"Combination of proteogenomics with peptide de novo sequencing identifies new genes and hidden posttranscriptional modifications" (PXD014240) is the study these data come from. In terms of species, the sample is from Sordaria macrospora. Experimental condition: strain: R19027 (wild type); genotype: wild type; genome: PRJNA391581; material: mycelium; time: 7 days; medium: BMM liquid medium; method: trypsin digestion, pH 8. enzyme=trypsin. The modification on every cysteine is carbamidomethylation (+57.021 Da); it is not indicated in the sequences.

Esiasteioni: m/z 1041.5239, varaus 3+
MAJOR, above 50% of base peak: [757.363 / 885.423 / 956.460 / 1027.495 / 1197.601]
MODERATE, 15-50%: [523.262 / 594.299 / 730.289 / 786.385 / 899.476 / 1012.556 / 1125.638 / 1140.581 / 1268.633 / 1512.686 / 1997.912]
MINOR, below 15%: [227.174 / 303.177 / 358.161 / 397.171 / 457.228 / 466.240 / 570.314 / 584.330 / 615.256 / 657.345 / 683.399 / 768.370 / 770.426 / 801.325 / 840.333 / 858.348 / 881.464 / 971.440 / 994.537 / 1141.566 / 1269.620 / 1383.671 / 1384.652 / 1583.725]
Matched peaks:
mz,ion
227.174,b2
303.177,y2
358.161,int. LED
457.228,int. LEDV
466.240,y3
523.262,y4
584.330,b5
594.299,y5
683.399,b6
757.363,y6
770.426,b7
881.464,b8-H2O
885.423,y7
899.476,b8
956.460,y8
994.537,b9-H2O
1012.556,b9
1027.495,y9
1125.638,b10
1140.581,y10
1197.601,y11
1268.633,y12
1383.671,y13
1997.912,y19
Ranking:
#1 IILEDVSEILPSETAEDAGLAAQYAGYQR | 0.99
Mods: none; Chemical formula: C137H216N34O49; Explained intensity: 81%; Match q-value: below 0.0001; From protein: Uncharacterized protein (SMACR_05574, A0A8S8ZFH6); Residues: 65-93; Measured neutral mass: 3121.550 Da